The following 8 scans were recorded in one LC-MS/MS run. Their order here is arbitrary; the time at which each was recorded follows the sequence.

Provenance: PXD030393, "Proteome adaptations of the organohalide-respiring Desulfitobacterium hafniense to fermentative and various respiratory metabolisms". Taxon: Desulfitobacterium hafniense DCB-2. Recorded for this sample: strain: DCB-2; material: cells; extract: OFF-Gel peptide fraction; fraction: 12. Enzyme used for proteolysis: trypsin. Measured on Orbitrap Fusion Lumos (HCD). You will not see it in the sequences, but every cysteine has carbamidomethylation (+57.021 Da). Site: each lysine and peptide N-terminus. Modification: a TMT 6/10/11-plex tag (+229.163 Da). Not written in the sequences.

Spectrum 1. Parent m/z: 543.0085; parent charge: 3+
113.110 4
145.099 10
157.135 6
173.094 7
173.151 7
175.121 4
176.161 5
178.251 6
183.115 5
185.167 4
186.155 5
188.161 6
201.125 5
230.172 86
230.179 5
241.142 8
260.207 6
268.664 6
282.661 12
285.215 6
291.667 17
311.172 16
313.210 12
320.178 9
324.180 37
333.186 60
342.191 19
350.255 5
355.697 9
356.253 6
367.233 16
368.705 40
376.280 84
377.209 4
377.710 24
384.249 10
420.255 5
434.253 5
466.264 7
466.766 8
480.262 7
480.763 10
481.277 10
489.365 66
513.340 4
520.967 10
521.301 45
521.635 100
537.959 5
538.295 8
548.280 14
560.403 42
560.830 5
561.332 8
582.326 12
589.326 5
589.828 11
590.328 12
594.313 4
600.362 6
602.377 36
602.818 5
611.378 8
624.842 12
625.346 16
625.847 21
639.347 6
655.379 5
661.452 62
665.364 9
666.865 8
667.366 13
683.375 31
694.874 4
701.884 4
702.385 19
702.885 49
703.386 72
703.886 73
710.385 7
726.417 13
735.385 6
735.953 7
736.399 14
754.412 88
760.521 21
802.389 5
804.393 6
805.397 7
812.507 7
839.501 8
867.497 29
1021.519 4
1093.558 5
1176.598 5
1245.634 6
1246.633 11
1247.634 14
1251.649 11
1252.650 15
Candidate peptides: {"HNTTAIVTALK": 0.99}
Assigned peaks:
y1	376.280
y2	489.365
y3	560.403
y4	661.452
y5	760.521
b1	367.233
b2	481.277
b2++	241.142
b3	582.326
b3++	291.667
b4	683.375
b4++	342.191
b5	754.412
b5++	377.710
b6	867.497
b6++	434.253
b3-H2O++	282.661
b4-H2O	665.364
b4-H2O++	333.186
b5-H2O	736.399
b5-H2O++	368.705
b9-H2O++	560.830
a4	655.379
a5	726.417
a6	839.501
whole tag	230.172
Recorded at 73.5 min

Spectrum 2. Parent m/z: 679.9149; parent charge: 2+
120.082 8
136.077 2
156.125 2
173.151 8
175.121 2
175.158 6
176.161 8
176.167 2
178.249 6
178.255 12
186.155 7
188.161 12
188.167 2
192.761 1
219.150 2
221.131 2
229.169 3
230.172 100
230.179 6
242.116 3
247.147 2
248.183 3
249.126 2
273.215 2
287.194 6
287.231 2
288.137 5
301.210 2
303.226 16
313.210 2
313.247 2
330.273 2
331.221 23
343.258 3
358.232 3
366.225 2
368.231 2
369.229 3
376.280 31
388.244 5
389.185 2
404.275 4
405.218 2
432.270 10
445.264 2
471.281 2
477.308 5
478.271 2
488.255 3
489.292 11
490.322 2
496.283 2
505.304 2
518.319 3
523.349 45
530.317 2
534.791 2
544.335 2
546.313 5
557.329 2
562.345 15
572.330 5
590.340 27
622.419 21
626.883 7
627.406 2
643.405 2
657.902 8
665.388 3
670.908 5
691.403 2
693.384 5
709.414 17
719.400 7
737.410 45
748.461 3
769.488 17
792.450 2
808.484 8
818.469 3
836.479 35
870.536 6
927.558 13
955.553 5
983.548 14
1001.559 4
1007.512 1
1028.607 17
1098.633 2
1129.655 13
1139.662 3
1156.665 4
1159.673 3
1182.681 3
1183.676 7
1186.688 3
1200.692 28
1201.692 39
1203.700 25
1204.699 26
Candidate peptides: {"TTGTFVFK": 0.99}
Assigned peaks:
y1	376.280
y2	523.349
y3	622.419
y4	769.488
y5	870.536
y6	927.558
y7	1028.607
b1	331.221
b2	432.270
b3	489.292
b4	590.340
b5	737.410
b6	836.479
b7	983.548
b3-H2O	471.281
b4-H2O	572.330
b5-H2O	719.400
b6-H2O	818.469
a1	303.226
a2	404.275
a4	562.345
a5	709.414
a6	808.484
a7	955.553
precursor-H2O++	670.908
int(FV-CO)	219.150
int(TF-CO)	221.131
int(FV)	247.147
int(TF)	249.126
int(GTFV)	405.218
immonium F	120.082
whole tag	230.172
Recorded at 87.8 min

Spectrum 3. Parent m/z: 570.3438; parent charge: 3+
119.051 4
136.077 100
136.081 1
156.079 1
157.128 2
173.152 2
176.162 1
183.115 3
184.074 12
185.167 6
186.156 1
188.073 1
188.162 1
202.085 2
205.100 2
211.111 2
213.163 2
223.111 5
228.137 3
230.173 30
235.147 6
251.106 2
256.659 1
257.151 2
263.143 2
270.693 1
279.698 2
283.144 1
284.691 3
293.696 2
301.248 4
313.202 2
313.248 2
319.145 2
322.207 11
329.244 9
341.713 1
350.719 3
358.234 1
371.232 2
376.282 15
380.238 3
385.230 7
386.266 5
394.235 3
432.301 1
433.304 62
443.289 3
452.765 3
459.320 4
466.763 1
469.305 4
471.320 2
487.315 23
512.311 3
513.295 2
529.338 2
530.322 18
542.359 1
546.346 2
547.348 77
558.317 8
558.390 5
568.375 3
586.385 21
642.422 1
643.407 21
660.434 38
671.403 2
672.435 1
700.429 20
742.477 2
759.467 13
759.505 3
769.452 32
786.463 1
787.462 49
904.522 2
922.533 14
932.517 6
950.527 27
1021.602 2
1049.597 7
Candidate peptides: {"VGTVGGSYVLNGK": 0.99}
Assigned peaks:
y1	376.282
y2	433.304
y3	547.348
y4	660.434
y5	759.505
b1	329.244
b2	386.266
b3	487.315
b4	586.385
b5	643.407
b6	700.429
b7	787.462
b8	950.527
b9	1049.597
y3-H2O	529.338
y3-NH3	530.322
y4-H2O	642.422
y4-NH3++	322.207
y5-NH3	742.477
b3-H2O	469.305
b4-H2O	568.375
b7-H2O	769.452
b8-H2O	932.517
a1	301.248
a3	459.320
a4	558.390
a6	672.435
a7	759.467
a8	922.533
a9	1021.602
int(GGS-H2O)	184.074
int(VL-CO)	185.167
int(GGS)	202.085
int(VL)	213.163
int(SY-CO)	223.111
int(LN)	228.137
int(YV-CO)	235.147
int(SY)	251.106
int(YV)	263.143
immonium Y	136.077
whole tag	230.173
Recorded at 83.5 min

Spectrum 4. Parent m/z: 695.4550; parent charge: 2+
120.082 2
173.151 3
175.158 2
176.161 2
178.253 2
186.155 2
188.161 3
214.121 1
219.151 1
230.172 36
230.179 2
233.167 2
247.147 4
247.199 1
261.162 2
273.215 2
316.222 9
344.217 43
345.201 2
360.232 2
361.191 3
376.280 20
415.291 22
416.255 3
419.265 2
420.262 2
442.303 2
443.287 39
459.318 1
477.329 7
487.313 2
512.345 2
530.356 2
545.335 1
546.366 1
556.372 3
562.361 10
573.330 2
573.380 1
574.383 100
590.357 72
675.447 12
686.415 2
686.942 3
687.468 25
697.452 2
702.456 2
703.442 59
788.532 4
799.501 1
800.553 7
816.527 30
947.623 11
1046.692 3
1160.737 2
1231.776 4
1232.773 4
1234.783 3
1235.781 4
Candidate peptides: {"NVFIIPTK": 0.99}
Assigned peaks:
y1	376.280
y2	477.329
y3	574.383
y4	687.468
y5	800.553
y6	947.623
y7	1046.692
b1	344.217
b2	443.287
b3	590.357
b4	703.442
b5	816.527
y2-H2O	459.318
y3-H2O	556.372
b3-NH3	573.330
b4-NH3	686.415
b5-NH3	799.501
a1	316.222
a2	415.291
a3	562.361
a4	675.447
a5	788.532
precursor-NH3++	686.942
int(VF-CO)	219.151
int(FI-CO)	233.167
int(VF)	247.147
int(FI)	261.162
int(VFI)	360.232
immonium F	120.082
whole tag	230.172
Recorded at 98.4 min

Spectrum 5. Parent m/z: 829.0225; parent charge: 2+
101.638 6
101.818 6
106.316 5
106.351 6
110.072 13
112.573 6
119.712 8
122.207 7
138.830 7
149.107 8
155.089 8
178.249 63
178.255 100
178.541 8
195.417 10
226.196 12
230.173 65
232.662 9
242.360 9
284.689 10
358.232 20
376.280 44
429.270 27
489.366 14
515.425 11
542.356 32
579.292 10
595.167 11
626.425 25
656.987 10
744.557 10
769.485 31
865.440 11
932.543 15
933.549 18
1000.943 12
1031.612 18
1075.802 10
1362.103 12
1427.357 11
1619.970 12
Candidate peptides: {"QALLNYVHLK": 0.99}
Assigned peaks:
y1	376.280
y2	489.366
y3	626.425
b1	358.232
b2	429.270
b3	542.356
b5	769.485
b6	932.543
b7	1031.612
immonium H	110.072
whole tag	230.173
Recorded at 93.2 min

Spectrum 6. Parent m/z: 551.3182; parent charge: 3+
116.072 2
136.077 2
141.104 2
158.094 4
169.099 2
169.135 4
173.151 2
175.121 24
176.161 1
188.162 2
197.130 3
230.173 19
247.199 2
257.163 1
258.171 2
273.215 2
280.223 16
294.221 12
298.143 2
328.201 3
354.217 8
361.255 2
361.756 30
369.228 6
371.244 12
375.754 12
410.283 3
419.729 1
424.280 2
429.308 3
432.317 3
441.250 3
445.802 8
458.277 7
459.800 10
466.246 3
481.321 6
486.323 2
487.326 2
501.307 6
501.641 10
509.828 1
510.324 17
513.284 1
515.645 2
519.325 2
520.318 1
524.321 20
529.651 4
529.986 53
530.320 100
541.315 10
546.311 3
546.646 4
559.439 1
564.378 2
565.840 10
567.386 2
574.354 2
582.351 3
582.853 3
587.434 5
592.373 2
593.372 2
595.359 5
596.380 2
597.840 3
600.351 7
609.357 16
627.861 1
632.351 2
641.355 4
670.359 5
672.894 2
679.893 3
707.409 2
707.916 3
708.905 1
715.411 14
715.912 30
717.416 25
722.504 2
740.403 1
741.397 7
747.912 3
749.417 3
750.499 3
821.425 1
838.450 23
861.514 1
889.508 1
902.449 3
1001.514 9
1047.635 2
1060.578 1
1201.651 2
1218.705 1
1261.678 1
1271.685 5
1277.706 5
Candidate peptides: {"KYPAEM[Oxidation]SPVR": 0.99}
Assigned peaks:
y1	175.121
y3	371.244
y4	458.277
y8	902.449
b1	587.434
b1++	294.221
b2	750.499
b2++	375.754
b3++	424.280
b4++	459.800
b5	1047.635
b5++	524.321
b6++	597.840
b7++	641.355
y1-NH3	158.094
y2-NH3	257.163
y3-NH3	354.217
y4-NH3	441.250
y5-CH4SO	541.315
y6-CH4SO	670.359
y7-CH4SO	741.397
y8-CH4SO	838.450
y9-CH4SO	1001.514
b7-H2O++	632.351
a1	559.439
a2	722.504
precursor-CH4SO+++	529.986
int(PAE)	298.143
immonium Y	136.077
whole tag	230.173
precursor-CH4SO+++ isotope	530.320
Recorded at 57.1 min

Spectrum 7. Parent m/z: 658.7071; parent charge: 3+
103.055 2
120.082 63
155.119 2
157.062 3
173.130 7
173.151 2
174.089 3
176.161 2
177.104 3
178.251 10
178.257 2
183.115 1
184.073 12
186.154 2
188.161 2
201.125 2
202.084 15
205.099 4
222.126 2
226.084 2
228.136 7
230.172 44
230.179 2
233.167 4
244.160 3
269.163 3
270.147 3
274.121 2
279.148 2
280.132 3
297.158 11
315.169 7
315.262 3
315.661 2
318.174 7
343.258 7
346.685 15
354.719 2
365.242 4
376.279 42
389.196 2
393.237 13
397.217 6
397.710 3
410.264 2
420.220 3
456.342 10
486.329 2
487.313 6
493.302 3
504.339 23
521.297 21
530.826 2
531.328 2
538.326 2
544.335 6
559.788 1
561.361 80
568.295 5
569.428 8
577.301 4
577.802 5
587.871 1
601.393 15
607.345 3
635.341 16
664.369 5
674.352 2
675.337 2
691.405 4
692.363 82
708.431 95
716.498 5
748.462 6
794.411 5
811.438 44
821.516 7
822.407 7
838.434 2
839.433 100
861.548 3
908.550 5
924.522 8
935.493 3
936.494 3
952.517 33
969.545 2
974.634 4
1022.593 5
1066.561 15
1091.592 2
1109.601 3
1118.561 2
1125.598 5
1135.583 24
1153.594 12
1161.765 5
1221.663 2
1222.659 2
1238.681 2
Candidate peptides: {"YQNGFINSIFGQK": 0.99}
Assigned peaks:
y1	376.279
y2	504.339
y3	561.361
y4	708.431
y4++	354.719
y5	821.516
y6	908.550
y7	1022.593
b1	393.237
b2	521.297
b3	635.341
b4	692.363
b5	839.433
b6	952.517
b7	1066.561
b8	1153.594
y2-H2O	486.329
y2-NH3	487.313
y2-NH3++	244.160
y3-NH3	544.335
y4-NH3	691.405
b4-H2O	674.352
b4-NH3	675.337
b5-NH3	822.407
b6-NH3	935.493
b8-H2O	1135.583
a1	365.242
a2	493.302
a3	607.345
a4	664.369
a5	811.438
a6	924.522
a8	1125.598
int(SI-CO)	173.130
int(NS-CO)	174.089
int(GF-CO)	177.104
int(SI-H2O)	183.115
int(NS-H2O)	184.073
int(SI)	201.125
int(NS)	202.084
int(GF)	205.099
int(IN)	228.136
int(INS-H2O)	297.158
int(INS)	315.169
immonium F	120.082
whole tag	230.172
b6-NH3 isotope	936.494
Recorded at 109.5 min

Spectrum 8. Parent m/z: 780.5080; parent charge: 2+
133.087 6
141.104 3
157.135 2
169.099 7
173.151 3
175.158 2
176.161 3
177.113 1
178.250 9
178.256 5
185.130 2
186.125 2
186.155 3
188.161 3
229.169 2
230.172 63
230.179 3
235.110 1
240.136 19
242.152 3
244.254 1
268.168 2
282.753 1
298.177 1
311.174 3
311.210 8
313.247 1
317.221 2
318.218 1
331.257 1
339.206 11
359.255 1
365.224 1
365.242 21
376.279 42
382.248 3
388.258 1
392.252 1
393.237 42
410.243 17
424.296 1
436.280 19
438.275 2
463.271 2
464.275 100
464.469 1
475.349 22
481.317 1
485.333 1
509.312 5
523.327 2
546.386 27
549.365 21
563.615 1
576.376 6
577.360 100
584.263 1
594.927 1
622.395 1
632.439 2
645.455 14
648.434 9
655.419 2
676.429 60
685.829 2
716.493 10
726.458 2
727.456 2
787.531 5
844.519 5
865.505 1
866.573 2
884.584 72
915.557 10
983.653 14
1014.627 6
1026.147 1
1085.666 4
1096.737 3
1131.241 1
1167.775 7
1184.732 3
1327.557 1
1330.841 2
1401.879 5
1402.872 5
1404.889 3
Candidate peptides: {"YAIVPAAVAVK": 0.99}
Assigned peaks:
y1	376.279
y2	475.349
y3	546.386
y4	645.455
y5	716.493
y6	787.531
y7	884.584
y8	983.653
y9	1096.737
y10	1167.775
b1	393.237
b2	464.275
b3	577.360
b4	676.429
b6	844.519
b7	915.557
b8	1014.627
b9	1085.666
b10	1184.732
y1-NH3	359.255
a1	365.242
a2	436.280
a3	549.365
a4	648.434
int(PA-CO)	141.104
int(AI-CO)	157.135
int(PA)	169.099
int(AI)	185.130
int(PAA)	240.136
int(AAV)	242.152
int(VPA)	268.168
int(VPAA)	339.206
int(PAAVA)	410.243
int(PAAVAV)	509.312
whole tag	230.172
Recorded at 96.7 min